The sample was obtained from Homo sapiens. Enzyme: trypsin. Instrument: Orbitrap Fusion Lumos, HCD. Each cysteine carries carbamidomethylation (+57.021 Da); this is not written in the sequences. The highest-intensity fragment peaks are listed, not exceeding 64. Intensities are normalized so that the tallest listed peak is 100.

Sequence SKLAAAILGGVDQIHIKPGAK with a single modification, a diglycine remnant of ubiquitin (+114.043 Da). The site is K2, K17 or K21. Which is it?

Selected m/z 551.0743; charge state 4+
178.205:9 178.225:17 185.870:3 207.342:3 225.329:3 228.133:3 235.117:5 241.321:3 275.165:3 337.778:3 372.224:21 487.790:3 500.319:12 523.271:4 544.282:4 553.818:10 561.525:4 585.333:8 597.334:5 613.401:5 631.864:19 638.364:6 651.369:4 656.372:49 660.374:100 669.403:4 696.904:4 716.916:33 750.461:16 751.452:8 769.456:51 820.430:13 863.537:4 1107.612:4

The site turns out to be K2: SK[GG]LAAAILGGVDQIHIKPGAK. The signal assigned to b6+ at 656.372, y14++ at 716.916 and b7+ at 769.456 is compatible with K2 and not with K17. The evidence from b6+ at 656.372, y14++ at 716.916 and b7+ at 769.456 fits K2 and not K21.

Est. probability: 0.99
Ions assigned: 372.224 = y4+, 500.319 = y5+ +K, 613.401 = y6+ +I, 750.461 = y7+ +H, 863.537 = y8+ +I, 553.818 = y10++ +DQ, 631.864 = y12++ +GV, 660.374 = y13++ +G, 716.916 = y14++ +L, 585.333 = b5+, 656.372 = b6+ +A, 769.456 = b7+ +I, 487.790 = y9-NH3++, 651.369 = y13-H2O++, 638.364 = b6-H2O+, 751.452 = b7-H2O+, 597.334 = b12-NH3++, 228.133 = LGG internal